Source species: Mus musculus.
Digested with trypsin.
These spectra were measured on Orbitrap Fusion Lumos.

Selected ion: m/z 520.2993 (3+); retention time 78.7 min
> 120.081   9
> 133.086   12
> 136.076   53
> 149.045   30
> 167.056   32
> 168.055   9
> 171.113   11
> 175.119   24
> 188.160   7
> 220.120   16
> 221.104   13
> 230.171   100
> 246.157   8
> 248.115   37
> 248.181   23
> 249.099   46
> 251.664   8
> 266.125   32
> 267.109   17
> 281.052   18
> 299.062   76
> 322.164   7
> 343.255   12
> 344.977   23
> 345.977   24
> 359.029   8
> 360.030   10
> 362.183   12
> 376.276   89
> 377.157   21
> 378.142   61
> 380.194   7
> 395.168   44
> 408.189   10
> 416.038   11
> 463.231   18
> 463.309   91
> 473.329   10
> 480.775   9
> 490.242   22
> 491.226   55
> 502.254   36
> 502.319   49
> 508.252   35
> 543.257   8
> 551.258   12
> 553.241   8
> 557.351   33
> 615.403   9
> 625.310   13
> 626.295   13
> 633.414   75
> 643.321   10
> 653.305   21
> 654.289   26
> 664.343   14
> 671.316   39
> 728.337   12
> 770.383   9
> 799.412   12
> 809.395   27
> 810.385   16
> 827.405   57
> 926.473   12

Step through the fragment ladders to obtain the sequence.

The precursor sits at m/z 520.2993 with charge 3+, so the neutral mass is 1557.876 Da.

y series | from C-terminus | start H2O + H+ (19.018):
y1 376.276: +357.258 = K(+229.16)
y2 463.309: +87.033 = S
y4 633.414: +170.105 = a gap that could be A + V, or G + L/I
End of the y ladder to MH+: 925.47 = a gap (residues unknown)

b series, N-terminal end first, starting from the mass of a proton (1.007):
b2 266.125: +265.118 = a gap that could be H + Q
b3 395.168: +129.043 = E
b4 508.252: +113.084 = L/I
b5 671.316: +163.064 = Y
b6 770.383: +99.067 = V
b7 827.405: +57.022 = G
b8 926.473: +99.068 = V

Reading, N- to C-terminus: (265.118 Da)ELYVGV(170.105 Da)SK(+229.16) (unresolved stretches are given as masses). Leu and Ile weigh the same, so both are written L.

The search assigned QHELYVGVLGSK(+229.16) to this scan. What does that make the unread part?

QH weighs 265.117, for the gap of 265.118.
LG weighs 170.106, for the gap of 170.105.
Its calculated mass is 1557.872 Da, and the precursor gives 1557.876.

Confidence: 0.99
Ions assigned: 230.171 (whole tag) | 463.309 (y2) | 376.276 (y1) | 633.414 (y4) | 378.142 (b3-NH3) | 827.405 (b7) | 491.226 (b4-NH3) | 136.076 (immonium Y) | 502.319 (y3-H2O) | 249.099 (b2-NH3) | 395.168 (b3) | 671.316 (b5) | 248.115 (b2-H2O) | 508.252 (b4) | 266.125 (b2) | 809.395 (b7-H2O) | 654.289 (b5-NH3) | 490.242 (b4-H2O) | 377.157 (b3-H2O) | 653.305 (b5-H2O) | 267.109 (internal HE) | 810.385 (b7-NH3) | 799.412 (a7) | 362.183 (internal HEL-H2O) | 926.473 (b8) | 171.113 (internal LG) | 643.321 (a5) | 770.383 (b6) | 615.403 (y4-H2O) | 251.664 (y3-H2O²⁺) | 543.257 (internal HELY) | 380.194 (internal HEL)